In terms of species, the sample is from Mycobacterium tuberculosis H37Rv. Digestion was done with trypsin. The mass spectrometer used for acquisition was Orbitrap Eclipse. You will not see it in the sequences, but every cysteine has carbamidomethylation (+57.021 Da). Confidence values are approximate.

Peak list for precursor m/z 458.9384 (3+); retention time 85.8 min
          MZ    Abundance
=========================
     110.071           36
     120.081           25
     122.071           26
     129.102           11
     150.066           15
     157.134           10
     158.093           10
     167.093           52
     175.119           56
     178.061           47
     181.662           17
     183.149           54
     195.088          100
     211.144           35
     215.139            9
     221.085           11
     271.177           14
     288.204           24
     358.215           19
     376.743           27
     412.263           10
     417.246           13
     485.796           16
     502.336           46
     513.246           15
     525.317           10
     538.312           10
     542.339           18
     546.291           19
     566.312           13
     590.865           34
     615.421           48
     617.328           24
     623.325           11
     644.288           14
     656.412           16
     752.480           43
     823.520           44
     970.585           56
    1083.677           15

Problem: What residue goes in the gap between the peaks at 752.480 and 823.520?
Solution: The observed gap, 71.040, agrees with the residue mass of alanine (A), 71.037.

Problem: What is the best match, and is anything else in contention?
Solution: GHPLFAHITLLR
Conf.: 99%
Next best: none found

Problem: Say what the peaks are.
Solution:
110.071 H immonium
120.081 F immonium
158.093 y1-NH3+
167.093 a2+
175.119 y1+
183.149 int(PL-CO)
195.088 b2+
211.144 int(PL)
215.139 int(IT)
271.177 y2-NH3+
288.204 y2+
358.215 int(PLF)
376.743 y6++
412.263 y7++
485.796 y8++
502.336 y4+
542.339 y9++
566.312 int(PLFAH)
590.865 y10++
615.421 y5+
752.480 y6+
823.520 y7+
970.585 y8+
1083.677 y9+
Likely also present: FLHDMLAEELR/3 at m/z 458.57, with y3+ 417.246, b4+ 513.246, y4+ 546.291, y5+ 617.328, b5+ 644.288